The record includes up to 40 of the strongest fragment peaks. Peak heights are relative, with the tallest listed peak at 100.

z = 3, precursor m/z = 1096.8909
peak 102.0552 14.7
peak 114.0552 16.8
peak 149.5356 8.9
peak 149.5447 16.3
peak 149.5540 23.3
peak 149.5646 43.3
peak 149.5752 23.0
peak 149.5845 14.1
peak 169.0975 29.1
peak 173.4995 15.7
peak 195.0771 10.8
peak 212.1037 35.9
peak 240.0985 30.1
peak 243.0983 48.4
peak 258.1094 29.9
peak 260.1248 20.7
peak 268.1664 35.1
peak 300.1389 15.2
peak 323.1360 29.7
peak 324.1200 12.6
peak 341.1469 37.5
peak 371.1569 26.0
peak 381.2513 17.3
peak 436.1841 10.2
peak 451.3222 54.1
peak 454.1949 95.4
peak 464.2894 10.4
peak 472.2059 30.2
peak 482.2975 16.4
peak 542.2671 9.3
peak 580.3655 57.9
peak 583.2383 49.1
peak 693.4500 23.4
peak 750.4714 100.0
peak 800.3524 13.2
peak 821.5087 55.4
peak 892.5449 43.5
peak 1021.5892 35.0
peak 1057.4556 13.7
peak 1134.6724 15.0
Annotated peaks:
y1 451.3222
y2 580.3655
y3 693.4500
y4 750.4714
y5 821.5087
y6 892.5449
y7 1021.5892
y8 1134.6724
b1 114.0552
b2 243.0983
b3 371.1569
b4 472.2059
b4-H2O 454.1949
b5-H2O 583.2383
internal-PA 169.0975
internal-EQ-H2O 240.0985
internal-EQ 258.1094
internal-PAV 268.1664
internal-PAVI 381.2513
internal-PAVIT 482.2975
Imm-E 102.0552
Potential peptides:
- [+42.0106]-AEQTEPAVITPAM[+15.9949]LEEEEQLEAAGLEK[+304.2071] [90%]
Modified residues: acetylation on the N-terminus, oxidation on M13 and a TMTpro tag on K27; Formula: C135[13C]7H231N31[15N]2O53S; Monoisotopic mass: 3287.6291 Da; From protein: Lymphocyte-specific helicase (Hells, Q60848); Precursor neutral mass: 3287.651 Da

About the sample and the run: Sample from Mus musculus. Cells lysed in 2% SDS/TCEP buffer with protease and phosphatase inhibitors, boiled, clarified; protein digested and analysed by LC-MS/MS on an Orbitrap Fusion, likely isobaric-labelled multiplexes with peptide fractions. Digestion: trypsin. MS instrument: Orbitrap Fusion | fragmentation: HCD.